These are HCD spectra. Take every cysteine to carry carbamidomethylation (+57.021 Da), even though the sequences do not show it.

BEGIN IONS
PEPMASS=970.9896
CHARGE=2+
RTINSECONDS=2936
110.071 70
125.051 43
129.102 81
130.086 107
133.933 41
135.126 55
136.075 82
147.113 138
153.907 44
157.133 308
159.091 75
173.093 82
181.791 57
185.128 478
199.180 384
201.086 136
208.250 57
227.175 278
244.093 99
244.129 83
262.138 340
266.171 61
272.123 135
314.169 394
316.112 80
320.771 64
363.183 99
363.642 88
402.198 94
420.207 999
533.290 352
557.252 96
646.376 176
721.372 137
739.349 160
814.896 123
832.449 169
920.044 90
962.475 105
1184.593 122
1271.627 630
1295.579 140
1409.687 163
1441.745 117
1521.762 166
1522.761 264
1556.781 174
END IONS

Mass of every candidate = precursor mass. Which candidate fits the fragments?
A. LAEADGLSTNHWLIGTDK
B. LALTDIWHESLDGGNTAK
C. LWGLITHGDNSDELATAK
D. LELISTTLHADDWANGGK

Answer: A
b and y ions matched: 17 for A, 2 for B, 1 for C and 1 for D.

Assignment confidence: confident, 99%
Peak annotations: y4 at 420.207 | y11 at 1271.627 | b2 at 185.128 | b3 at 314.169 | LI-CO internal at 199.180 | y5 at 533.290 | y2 at 262.138 | a2 at 157.133 | LI internal at 227.175 | b14 isotope at 1522.761 | y6 at 646.376 | y14 at 1556.781 | y7 at 832.449 | b14 at 1521.762 | b8-H2O at 739.349 | b12 at 1295.579 | y1 at 147.113 | y13++ at 721.372 | AE internal at 201.086 | AEA internal at 272.123 | y10 at 1184.593 | y13 at 1441.745 | y1-NH3 at 130.086 | precursor-NH3++ at 962.475 | y3 at 363.183 | ADG internal at 244.093 | b6 at 557.252 | y4-H2O at 402.198 | y2-H2O at 244.129 | AE-CO internal at 173.093 | y1-H2O at 129.102 | EAD internal at 316.112 | imm(W) at 159.091 | imm(H) at 110.071